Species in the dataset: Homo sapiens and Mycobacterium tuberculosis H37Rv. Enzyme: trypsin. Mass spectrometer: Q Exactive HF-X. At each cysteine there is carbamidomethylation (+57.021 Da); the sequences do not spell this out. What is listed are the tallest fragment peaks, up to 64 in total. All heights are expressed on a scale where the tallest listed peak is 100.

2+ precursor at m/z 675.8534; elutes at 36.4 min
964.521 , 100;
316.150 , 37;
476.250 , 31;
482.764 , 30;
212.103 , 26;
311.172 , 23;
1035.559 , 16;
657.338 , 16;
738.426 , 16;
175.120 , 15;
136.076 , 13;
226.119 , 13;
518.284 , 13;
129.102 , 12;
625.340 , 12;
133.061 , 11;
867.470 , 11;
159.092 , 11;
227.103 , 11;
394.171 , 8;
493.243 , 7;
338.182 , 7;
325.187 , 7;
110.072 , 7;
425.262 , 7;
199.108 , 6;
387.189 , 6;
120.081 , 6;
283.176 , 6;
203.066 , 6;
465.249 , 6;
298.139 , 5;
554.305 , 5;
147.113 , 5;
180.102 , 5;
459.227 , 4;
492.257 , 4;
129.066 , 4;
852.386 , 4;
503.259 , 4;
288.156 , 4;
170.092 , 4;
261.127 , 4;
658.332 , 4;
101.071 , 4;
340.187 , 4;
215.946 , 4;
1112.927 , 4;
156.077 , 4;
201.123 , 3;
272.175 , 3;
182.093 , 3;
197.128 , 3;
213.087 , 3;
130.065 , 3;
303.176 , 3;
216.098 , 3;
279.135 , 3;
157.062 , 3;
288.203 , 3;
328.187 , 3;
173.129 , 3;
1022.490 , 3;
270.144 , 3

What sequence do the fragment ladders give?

For precursor m/z 675.8534 and charge 2+: neutral mass 1349.692 Da.

y series read C-terminus first; origin at water plus a proton (19.018):
y1 175.120: +156.102 = R
y2 288.203: +113.083 = L/I
y3 425.262: +137.059 = H
y4 554.305: +129.043 = E
y5 625.340: +71.035 = A
y6 738.426: +113.086 = L/I
y7 867.470: +129.044 = E
y8 964.521: +97.051 = P
y9 1035.559: +71.038 = A
Final y -> MH+: 315.14 = possibly E + W (order not shown)

Stepping through the b ions from the N-terminus, beginning from a proton (1.007):
b2 203.066: +202.059 = possibly A + M, or D + S (order not shown)
b3 316.150: +113.084 = L/I
b4 387.189: +71.039 = A

Reading, N- to C-terminus: [gap 202.059]LAPELAEHLR (unresolved stretches are given as masses). I and L are not distinguished.

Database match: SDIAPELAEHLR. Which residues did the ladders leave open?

202.059 = SD (calculated 202.059)
Calculated mass 1349.694 Da; observed 1349.692 Da.

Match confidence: 0.99
Peak identities:
- immonium H, 110.072
- y1, 175.120
- int PE-CO, 199.108
- b2, 203.066
- int PE, 227.103
- a3, 288.156
- y2, 288.203
- b3-H2O, 298.139
- b3, 316.150
- int PEL, 340.187
- b4, 387.189
- y3, 425.262
- y8++, 482.764
- y9++, 518.284
- y4, 554.305
- y5, 625.340
- y6, 738.426
- y7, 867.470
- y8, 964.521
- y9, 1035.559